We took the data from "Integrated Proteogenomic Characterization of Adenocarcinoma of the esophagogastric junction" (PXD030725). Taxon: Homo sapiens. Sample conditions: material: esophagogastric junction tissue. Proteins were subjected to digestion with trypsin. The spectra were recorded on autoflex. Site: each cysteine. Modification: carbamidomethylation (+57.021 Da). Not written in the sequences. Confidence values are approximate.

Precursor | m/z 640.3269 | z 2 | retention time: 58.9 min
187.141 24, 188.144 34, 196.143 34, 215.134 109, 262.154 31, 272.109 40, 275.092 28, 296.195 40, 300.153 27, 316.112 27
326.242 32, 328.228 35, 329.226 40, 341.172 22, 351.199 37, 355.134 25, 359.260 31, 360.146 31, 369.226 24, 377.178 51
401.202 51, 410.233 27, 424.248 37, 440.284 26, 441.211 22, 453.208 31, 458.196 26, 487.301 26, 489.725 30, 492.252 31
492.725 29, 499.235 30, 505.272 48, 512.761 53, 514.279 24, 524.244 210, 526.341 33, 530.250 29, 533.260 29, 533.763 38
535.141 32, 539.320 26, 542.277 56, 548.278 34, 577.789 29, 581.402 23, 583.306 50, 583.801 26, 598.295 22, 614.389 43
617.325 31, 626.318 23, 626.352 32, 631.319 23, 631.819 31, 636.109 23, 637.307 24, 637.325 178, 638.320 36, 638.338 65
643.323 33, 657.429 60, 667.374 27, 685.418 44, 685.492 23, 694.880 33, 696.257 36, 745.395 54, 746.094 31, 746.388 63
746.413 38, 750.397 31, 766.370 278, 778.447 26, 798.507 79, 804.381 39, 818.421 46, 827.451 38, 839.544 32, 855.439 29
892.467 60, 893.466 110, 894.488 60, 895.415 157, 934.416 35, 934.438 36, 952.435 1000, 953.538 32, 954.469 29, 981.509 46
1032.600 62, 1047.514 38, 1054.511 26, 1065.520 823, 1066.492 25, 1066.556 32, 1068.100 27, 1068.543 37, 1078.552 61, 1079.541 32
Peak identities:
ion	m/z
a2	187.141
y2	262.154
int LGE	300.153
int GEE	316.112
b3	328.228
y3-17	360.146
y3	377.178
b5	514.279
y4	524.244
y9^2	533.260
y9^2+i	533.763
p-18^2	631.319
p-17^2	631.819
y5	637.325
b6	643.323
y6	766.370
y7	895.415
y8-18	934.416
y8	952.435
y9-18	1047.514
y9	1065.520
Likeliest peptide: TILGEEIFDSR (high, 99%)
Modified residues: none
Chemical formula: C56H90N14O20
Error: -4.9 ppm
Source protein: GTPase IMAP family member 7 (GIMAP7, Q8NHV1)
Position in protein: 27-37
Observed mass: 1278.639 Da